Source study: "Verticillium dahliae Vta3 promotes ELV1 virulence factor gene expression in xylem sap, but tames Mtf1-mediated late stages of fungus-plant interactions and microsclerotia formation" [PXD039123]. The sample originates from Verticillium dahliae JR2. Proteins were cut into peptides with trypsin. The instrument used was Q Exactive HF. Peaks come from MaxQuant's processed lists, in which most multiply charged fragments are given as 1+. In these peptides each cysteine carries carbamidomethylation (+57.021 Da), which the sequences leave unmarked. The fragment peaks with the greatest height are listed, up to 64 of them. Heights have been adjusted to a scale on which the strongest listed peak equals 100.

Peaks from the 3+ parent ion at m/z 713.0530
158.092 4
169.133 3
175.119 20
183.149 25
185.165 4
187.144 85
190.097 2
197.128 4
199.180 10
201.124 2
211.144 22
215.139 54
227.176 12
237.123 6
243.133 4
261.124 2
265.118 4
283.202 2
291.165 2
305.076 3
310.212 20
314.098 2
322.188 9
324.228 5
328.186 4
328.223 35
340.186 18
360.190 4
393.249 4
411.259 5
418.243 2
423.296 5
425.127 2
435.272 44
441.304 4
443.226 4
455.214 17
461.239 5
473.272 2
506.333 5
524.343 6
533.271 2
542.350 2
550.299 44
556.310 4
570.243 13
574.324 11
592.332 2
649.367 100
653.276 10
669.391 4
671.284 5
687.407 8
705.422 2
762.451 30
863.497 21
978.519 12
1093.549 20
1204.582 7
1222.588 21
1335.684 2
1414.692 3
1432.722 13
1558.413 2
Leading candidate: TILLTYPLEDDTIVDLFR
How sure: 0.99
Elemental formula: C99H157N21O31 | Theoretical neutral mass: 2136.1354 Da | Precursor mass error: +0.8 ppm | Share of listed intensity explained: 89% | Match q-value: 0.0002 | From protein: Aminotransferase class V domain-containing protein (BJF96_g5596, A0A2J8DU32) | Position in protein: 146-163 | Species: Verticillium dahliae | Precursor neutral mass: 2136.137 Da | Residues the ladder does not order: T1-I2
Fragment ions:
- 175.119: y(1)
- 322.188: y(2)
- 435.272: y(3)
- 550.299: y(4)
- 649.367: y(5)
- 762.451: y(6)
- 863.497: y(7)
- 978.519: y(8)
- 1093.549: y(9)
- 1222.588: y(10)
- 1335.684: y(11)
- 1432.722: y(12)
- 215.139: b(2)
- 328.223: b(3)
- 441.304: b(4)
- 542.350: b(5)
- 705.422: b(6)
- 158.092: y(1)-NH3
- 418.243: y(3)-NH3
- 533.271: y(4)-NH3
- 1204.582: y(10)-H2O
- 197.128: b(2)-H2O
- 310.212: b(3)-H2O
- 423.296: b(4)-H2O
- 524.343: b(5)-H2O
- 687.407: b(6)-H2O
- 187.144: a(2)
- 183.149: int(PL-CO)
- 199.180: int(IL-CO)
- 211.144: int(PL)
- 227.176: int(IL)
- 237.123: int(TY-CO)
- 243.133: int(LE)
- 261.124: int(YP)
- 265.118: int(TY)
- 328.186: int(IVD)
- 340.186: int(PLE)
- 455.214: int(PLED)
- 570.243: int(PLEDD)
- 671.284: int(PLEDDT)